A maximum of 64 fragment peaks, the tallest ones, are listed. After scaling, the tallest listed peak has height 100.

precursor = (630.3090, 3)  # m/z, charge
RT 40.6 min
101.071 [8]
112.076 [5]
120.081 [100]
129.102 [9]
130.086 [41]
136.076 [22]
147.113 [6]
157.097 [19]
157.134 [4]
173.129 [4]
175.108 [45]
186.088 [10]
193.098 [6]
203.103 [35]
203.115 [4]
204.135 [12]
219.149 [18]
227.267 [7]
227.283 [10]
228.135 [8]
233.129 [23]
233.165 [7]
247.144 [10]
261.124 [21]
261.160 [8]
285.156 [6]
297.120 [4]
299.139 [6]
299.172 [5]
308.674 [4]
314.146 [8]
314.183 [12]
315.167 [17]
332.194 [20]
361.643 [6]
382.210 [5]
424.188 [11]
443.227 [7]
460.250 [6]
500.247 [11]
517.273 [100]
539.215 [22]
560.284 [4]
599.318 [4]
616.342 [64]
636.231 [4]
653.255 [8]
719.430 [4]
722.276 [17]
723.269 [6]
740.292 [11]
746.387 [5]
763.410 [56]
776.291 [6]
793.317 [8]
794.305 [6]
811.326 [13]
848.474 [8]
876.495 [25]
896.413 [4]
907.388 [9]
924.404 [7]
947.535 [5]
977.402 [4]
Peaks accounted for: 147.11 -> y(1) +K, 204.14 -> y(2) +G, 332.19 -> y(3) +Q, 460.25 -> y(4) +Q, 517.27 -> y(5) +G, 616.34 -> y(6) +V, 308.67 -> y(6)²⁺, 763.41 -> y(7) +F, 382.21 -> y(7)²⁺, 876.50 -> y(8) +L, 947.54 -> y(9) +A, 203.10 -> b(2) +TT, 129.10 -> y(1)-H2O, 130.09 -> y(1)-NH3, 314.18 -> y(3)-H2O, 315.17 -> y(3)-NH3, 443.23 -> y(4)-NH3, 500.25 -> y(5)-NH3, 599.32 -> y(6)-NH3, 746.39 -> y(7)-NH3, 175.11 -> a(2), 157.10 -> internal VG, 186.09 -> internal GQ, 219.15 -> internal FV-CO, 233.13 -> internal PY-CO, 233.17 -> internal LF-CO, 247.14 -> internal FV, 261.12 -> internal PY, 261.16 -> internal LF, 285.16 -> internal VGQ, 314.15 -> internal GQQ, 424.19 -> internal PYY, 539.22 -> internal PYYD, 653.26 -> internal PYYDN, 740.29 -> internal PYYDNS, 101.07 -> imm(Q), 120.08 -> imm(F), 136.08 -> imm(Y)
ID: TTPYYDNSALFVGQQGK [99%]
Modified residues: none; Molecular formula: C85H125N21O28; Mass error: +2.6 ppm; Neutral mass: 1887.905 Da; Stretches of unproven order: P3-S8

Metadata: Protein cleavage by trypsin. MS/MS fragmentation: HCD.